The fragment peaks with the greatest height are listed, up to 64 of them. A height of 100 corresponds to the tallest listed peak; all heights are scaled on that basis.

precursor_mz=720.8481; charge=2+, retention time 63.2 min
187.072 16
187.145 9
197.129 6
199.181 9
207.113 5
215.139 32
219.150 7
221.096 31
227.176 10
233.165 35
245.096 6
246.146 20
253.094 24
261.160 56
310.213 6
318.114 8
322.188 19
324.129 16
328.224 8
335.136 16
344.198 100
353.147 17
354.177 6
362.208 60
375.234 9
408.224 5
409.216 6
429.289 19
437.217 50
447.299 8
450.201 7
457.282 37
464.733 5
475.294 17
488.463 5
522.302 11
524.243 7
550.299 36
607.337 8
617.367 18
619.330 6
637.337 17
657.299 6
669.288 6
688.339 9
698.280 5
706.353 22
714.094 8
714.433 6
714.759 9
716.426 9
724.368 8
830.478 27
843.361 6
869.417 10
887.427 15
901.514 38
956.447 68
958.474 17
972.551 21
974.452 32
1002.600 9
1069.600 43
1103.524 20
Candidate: IAHDISSYSFVAM
Certainty: 0.99
Modifications: none
Chemical formula: C65H97N15O20S
Calculated monoisotopic mass: 1439.6755 Da
Mass error: +4.3 ppm
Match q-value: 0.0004
Measured neutral mass: 1439.682 Da
Cleavage: one end was not made by the enzyme
Interpreted peaks: 221.096 = y2 | 322.188 = b3 | 324.129 = int AHD | 437.217 = b4 | 522.302 = a5 | 550.299 = b5 | 619.330 = b6-18 | 637.337 = b6 | 706.353 = b7-18 | 724.368 = b7 | 869.417 = b8-18 | 887.427 = b8 | 956.447 = b9-18 | 974.452 = b9 | 1103.524 = b10-18

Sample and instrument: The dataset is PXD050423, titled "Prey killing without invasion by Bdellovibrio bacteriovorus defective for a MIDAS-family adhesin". Sample conditions: organism: Escherichia coli prey with Bdellovibrio bacteriovorus predator; strain: B. bacteriovorus HD100 Δbd0875 on E. coli S17-1; material: empty bdelloplasts enriched by Percoll gradient; genotype: predator deletion of bd0875 (MIDAS adhesin). Peptides were generated by digestion with trypsin. Spectra from Q Exactive, fragmentation method HCD.